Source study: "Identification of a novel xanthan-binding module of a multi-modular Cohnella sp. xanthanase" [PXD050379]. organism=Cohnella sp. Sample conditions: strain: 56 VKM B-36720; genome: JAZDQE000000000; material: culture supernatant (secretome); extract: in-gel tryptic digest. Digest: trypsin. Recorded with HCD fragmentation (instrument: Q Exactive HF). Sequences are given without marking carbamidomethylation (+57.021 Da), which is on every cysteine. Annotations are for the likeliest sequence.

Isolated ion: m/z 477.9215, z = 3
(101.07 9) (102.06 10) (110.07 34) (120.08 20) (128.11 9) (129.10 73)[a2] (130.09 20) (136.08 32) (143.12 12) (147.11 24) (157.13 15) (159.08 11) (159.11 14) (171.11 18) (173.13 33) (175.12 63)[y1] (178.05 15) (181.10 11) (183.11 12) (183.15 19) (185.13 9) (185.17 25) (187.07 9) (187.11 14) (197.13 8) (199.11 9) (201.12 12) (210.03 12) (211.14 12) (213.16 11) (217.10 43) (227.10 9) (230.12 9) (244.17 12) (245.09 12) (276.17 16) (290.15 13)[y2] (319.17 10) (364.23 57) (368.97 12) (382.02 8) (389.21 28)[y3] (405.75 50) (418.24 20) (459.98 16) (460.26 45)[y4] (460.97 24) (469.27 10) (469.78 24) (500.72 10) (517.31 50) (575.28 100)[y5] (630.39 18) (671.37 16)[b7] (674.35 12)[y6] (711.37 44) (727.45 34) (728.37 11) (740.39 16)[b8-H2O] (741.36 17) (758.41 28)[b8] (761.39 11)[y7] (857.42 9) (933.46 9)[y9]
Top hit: VGDKVTASVDAVDR
ID confidence: 0.99
Modifications: none
Molecular formula: C59H102N18O23
Calculated monoisotopic mass: 1430.7365 Da
Error: +4.3 ppm
Cleavages seen: 8 of 13
From protein: Alanine--tRNA ligase (alaS, A0ABT6TIS6)
Neutral mass: 1430.743 Da